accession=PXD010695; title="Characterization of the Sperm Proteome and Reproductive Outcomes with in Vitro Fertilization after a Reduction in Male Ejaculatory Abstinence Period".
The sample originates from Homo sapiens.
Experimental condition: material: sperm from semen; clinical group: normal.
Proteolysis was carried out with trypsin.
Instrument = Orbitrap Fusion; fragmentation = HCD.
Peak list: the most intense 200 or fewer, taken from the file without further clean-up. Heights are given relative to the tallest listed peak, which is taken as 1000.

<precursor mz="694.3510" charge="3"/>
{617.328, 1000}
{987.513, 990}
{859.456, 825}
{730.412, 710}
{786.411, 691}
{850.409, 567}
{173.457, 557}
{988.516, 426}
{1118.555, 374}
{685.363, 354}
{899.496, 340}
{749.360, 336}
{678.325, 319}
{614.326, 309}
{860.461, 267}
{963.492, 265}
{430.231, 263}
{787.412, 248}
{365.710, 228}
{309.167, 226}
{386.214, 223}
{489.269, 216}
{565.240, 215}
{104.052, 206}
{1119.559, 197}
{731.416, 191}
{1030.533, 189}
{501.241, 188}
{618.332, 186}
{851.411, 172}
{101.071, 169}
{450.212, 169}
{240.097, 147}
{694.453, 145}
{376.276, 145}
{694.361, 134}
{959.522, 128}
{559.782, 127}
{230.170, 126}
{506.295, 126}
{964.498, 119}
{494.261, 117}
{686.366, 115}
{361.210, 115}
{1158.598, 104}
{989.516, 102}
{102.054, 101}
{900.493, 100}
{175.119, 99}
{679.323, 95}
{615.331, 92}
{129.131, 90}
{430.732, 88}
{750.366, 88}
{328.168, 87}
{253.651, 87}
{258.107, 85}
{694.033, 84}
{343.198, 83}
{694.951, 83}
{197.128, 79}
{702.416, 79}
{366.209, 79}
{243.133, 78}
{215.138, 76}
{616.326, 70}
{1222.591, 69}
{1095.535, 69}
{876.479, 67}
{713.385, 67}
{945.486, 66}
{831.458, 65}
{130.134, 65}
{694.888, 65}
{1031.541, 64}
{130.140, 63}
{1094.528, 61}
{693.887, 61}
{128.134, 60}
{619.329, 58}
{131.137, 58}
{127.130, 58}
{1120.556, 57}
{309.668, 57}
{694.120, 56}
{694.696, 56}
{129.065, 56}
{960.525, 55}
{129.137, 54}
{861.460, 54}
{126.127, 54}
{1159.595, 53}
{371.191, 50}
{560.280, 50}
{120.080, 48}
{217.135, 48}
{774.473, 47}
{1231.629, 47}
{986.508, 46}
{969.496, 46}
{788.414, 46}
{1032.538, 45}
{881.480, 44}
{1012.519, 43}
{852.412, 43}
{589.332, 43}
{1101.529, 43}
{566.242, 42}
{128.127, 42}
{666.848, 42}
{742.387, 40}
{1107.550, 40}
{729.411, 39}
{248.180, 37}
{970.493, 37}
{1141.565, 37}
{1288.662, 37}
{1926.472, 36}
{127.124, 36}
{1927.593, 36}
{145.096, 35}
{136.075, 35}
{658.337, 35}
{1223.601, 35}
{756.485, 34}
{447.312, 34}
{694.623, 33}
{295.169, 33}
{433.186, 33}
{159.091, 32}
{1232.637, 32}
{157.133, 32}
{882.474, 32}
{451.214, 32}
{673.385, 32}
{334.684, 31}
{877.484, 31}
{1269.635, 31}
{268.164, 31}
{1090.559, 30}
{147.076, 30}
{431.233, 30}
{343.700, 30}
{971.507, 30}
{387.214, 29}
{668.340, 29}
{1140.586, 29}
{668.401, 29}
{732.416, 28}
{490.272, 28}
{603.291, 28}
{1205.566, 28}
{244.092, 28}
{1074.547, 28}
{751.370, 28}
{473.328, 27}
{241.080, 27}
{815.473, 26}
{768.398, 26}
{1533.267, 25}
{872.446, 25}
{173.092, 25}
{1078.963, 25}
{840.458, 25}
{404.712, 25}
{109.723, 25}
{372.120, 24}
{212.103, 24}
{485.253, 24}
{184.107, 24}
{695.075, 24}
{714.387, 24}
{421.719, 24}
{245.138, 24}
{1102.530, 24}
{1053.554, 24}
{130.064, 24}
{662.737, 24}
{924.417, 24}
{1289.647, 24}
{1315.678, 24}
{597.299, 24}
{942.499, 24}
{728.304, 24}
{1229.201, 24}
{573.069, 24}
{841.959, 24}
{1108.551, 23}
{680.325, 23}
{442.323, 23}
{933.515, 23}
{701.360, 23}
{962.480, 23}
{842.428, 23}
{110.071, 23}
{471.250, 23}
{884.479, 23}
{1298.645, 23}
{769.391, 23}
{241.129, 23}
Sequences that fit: {"[TMT6plex]-MQQLEQMLTALDQM[Oxidation]R": 0.99}
Modifications: a TMT 6/10/11-plex tag on the N-terminus and oxidation on M14
Molecular formula: C83[13C]4H150N23[15N]O28S3
Bonds covered: 13 of 14
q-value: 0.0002
Fragment assignments:
ion	m/z
b(3)	617.328
b(6)	987.513
b(5)	859.456
b(4)	730.412
y(7)-CH4SO	786.411
y(7)	850.409
b(6) M+1	988.516
b(7)	1118.555
y(6)-CH4SO	685.363
y(8)-CH4SO	899.496
y(6)	749.360
y(5)	678.325
y(5)-CH4SO	614.326
b(5) M+1	860.461
y(8)	963.492
y(7)-CH4SO M+1	787.412
y(3)-CH4SO	386.214
b(2)	489.269
y(4)	565.240
immonium M	104.052
b(7) M+1	1119.559
b(4) M+1	731.416
y(9)-CH4SO	1030.533
y(4)-CH4SO	501.241
b(3) M+1	618.332
y(7) M+1	851.411
immonium Q	101.071
y(3)	450.212
int EQ-H2O	240.097
a(6)	959.522
cleaved tag	230.170
y(8) M+1	964.498
y(6)-CH4SO M+1	686.366
b(1)	361.210
y(10)-CH4SO	1158.598
b(6) M+2	989.516
immonium E	102.054
y(8)-CH4SO M+1	900.493
y(1)	175.119
y(5) M+1	679.323
y(5)-CH4SO M+1	615.331
reporter	129.131
y(6) M+1	750.366
int EQ	258.107
int LT-H2O	197.128
a(4)	702.416
int LE	243.133
int LT	215.138
y(10)	1222.591
y(9) M+1	1095.535
b(4)-NH3	713.385
y(8)-H2O	945.486
a(5)	831.458
reporter	130.134
y(9)-CH4SO M+1	1031.541
reporter	130.140
y(9)	1094.528
reporter	128.134
reporter	131.137
reporter	127.130
b(7) M+2	1120.556
a(6) M+1	960.525
reporter	129.137
b(5) M+2	861.460
reporter	126.127
y(10)-CH4SO M+1	1159.595
int QLE	371.191
b(8)	1231.629
b(6)-H2O	969.496
y(7)-CH4SO M+2	788.414
y(9)-CH4SO M+2	1032.538
y(7) M+2	852.412
a(3)	589.332
b(7)-NH3	1101.529
y(4) M+1	566.242
reporter	128.127
b(6)-H2O M+1	970.493
reporter	127.124
int TA-CO	145.096
y(10) M+1	1223.601
y(3)-NH3	433.186
b(8) M+1	1232.637
y(3) M+1	451.214
a(7)	1090.559
y(3)-CH4SO M+1	387.214
b(4) M+2	732.416
b(2) M+1	490.272
y(10)-NH3++	603.291
y(10)-NH3	1205.566
int DQ	244.092
y(6) M+2	751.370
int TA	173.092
b(4)-NH3 M+1	714.387
b(7)-NH3 M+1	1102.530
y(5) M+2	680.325
b(5)-NH3	842.428